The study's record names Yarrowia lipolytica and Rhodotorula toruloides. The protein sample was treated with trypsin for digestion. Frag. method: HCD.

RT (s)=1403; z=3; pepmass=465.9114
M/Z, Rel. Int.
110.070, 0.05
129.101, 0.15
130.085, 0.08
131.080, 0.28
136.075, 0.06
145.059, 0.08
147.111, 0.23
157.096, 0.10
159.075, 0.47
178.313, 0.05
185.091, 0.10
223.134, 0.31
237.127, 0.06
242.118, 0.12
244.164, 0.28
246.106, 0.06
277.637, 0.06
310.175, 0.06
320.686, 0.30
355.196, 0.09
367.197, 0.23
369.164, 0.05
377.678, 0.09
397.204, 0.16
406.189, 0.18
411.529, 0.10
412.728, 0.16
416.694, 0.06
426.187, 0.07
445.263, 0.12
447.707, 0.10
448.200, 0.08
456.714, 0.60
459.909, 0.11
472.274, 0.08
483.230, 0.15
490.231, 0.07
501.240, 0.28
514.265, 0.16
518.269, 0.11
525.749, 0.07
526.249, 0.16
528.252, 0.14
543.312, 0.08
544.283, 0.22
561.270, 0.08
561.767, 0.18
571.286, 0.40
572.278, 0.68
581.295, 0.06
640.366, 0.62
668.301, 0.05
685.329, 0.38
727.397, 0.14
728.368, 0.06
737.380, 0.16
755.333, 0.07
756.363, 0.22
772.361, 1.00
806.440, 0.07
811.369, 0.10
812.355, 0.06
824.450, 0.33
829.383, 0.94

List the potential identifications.
DRQTAPSPAVEPK
How sure: 99%

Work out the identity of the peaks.
129.10 -> y1-H2O; 130.09 -> y1-NH3; 147.11 -> y1; 242.12 -> b4-H2O++; 244.16 -> y2; 277.64 -> b5-H2O++; 320.69 -> y6++; 355.20 -> y3-H2O; 397.20 -> int(PAVE); 412.73 -> y8++; 459.91 -> precursor-H2O+++; 472.27 -> y4; 483.23 -> b4-H2O; 501.24 -> b4; 543.31 -> y5; 544.28 -> a5; 572.28 -> b5; 581.30 -> int(PSPAVE); 640.37 -> y6; 727.40 -> y7; 728.37 -> a7; 756.36 -> b7; 806.44 -> y8-H2O; 824.45 -> y8

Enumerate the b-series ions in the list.
b4, b5 and b7.

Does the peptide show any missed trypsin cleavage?
1: after R2.

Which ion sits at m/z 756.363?
The ion observed at m/z 756.363 is b7. It represents the first 7 residues (DRQTAPS), charge 1+.

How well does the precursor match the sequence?
Calc. m/z 465.9124, error -2.2 ppm.